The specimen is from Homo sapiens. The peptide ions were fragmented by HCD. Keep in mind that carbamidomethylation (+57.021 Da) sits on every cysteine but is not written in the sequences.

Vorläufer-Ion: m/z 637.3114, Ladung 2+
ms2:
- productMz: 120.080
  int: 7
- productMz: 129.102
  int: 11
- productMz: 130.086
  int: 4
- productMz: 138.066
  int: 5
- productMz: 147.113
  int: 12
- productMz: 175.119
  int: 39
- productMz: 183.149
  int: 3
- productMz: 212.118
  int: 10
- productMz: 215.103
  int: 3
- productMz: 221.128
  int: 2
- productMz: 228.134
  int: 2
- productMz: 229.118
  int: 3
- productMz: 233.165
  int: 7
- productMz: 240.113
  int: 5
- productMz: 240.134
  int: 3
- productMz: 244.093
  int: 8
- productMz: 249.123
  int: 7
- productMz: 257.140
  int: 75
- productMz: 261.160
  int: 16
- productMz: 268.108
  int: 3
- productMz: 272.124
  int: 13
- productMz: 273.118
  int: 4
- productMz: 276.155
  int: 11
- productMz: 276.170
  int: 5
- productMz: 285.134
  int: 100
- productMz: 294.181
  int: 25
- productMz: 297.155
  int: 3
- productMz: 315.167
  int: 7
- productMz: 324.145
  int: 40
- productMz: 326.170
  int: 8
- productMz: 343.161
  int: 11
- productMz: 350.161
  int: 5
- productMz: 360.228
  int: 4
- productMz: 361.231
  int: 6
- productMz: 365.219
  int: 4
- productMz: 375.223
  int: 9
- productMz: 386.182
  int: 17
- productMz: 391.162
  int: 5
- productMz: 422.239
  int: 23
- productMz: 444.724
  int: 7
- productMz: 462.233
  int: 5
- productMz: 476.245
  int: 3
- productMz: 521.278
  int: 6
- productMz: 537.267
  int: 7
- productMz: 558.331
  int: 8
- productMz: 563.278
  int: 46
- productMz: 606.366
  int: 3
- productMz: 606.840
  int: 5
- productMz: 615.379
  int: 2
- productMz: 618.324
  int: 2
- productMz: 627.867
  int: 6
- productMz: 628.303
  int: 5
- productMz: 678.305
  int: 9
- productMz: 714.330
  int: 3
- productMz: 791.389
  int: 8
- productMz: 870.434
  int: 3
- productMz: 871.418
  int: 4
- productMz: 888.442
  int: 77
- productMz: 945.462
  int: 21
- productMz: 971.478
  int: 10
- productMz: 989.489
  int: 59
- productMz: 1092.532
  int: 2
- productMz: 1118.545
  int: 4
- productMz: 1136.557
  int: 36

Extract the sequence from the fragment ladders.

A neutral mass of 1272.608 Da follows from the precursor at m/z 637.3114 with charge 2+.

y series, reading in from the C-terminus, initial value water plus a proton (19.018):
y1 175.119: +156.101 = R
y? 476.245: +301.126 = maybe D + W; order not shown
y? 563.278: +87.033 = S
y? 678.305: +115.027 = D
y? 791.389: +113.084 = L/I
y? 888.442: +97.053 = P
y? 989.489: +101.047 = T
y? 1136.557: +147.068 = F
The whole peptide (MH+) lies 137.06 above the last y ion, matching H

Stepping through the b ions from the N-terminus, beginning from a proton (1.007):
b2 285.134: +284.127 = maybe F + H; order not shown
b3 386.182: +101.048 = T

Result: HFTPLDS{301.126}R, incomplete where a mass is shown. I and L are not distinguished.

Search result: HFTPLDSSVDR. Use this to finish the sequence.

SVD accounts for the 301.126 gap (calc. 301.127).
Its calculated mass is 1272.610 Da, and the precursor gives 1272.608.

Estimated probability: 0.99
What each peak is:
m/z 285.13: b2
m/z 888.44: y8
m/z 257.14: a2
m/z 989.49: y9
m/z 563.28: y5
m/z 175.12: y1
m/z 1136.56: y10
m/z 386.18: b3
m/z 971.48: y9-H2O
m/z 678.31: y6
m/z 791.39: y7
m/z 326.17: internal PLD
m/z 120.08: F immonium
m/z 249.12: internal FT
m/z 444.72: y8++
m/z 628.30: prec-H2O++
m/z 1118.55: y10-H2O
m/z 273.12: y2-NH3
m/z 871.42: y8-NH3
m/z 870.43: y8-H2O
m/z 229.12: internal LD
m/z 215.10: internal VD
m/z 476.25: y4
m/z 221.13: internal FT-CO